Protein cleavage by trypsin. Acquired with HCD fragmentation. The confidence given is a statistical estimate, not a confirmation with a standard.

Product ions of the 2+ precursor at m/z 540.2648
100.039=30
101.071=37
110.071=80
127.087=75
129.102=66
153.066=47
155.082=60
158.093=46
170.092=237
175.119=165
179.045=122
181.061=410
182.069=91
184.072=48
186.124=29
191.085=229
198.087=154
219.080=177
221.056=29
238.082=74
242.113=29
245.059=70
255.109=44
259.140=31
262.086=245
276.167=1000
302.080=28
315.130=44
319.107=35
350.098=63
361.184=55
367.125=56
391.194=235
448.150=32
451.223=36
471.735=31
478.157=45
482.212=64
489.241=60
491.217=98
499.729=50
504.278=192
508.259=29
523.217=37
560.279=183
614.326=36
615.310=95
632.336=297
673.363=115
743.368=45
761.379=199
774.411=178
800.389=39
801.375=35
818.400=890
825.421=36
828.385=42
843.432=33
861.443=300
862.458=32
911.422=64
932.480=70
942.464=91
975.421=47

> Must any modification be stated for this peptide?
Yes, namely oxidation on M1.

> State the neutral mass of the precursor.
Applying (m/z − 1.00728) × 2 yields 1078.515 Da.

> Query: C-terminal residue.
It is arginine (R).

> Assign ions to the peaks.
175.119 y1; 361.184 y3; 489.241 y4; 560.279 y5; 673.363 y6; 774.411 y7; 861.443 y8; 932.480 y9; 219.080 b2; 158.093 y1-NH3; 843.432 y8-H2O; 155.082 b2-CH4SO; 242.113 b3-CH4SO; 191.085 a2; 508.259 prec-CH4SO++; 315.130 int. QGE; 101.071 Q immonium

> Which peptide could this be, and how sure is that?
1. M[+15.9949]ASTLAQGER, probability 99%

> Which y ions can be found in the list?
y1, y3, y4, y5, y6, y7, y8 and y9.

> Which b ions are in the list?
b2.

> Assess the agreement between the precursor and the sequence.
The theoretical value, m/z 540.2611, yields a relative error of +6.8 ppm.

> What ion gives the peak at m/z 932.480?
The ion observed at m/z 932.480 is y9. It represents the last 9 residues (ASTLAQGER), charge 1+.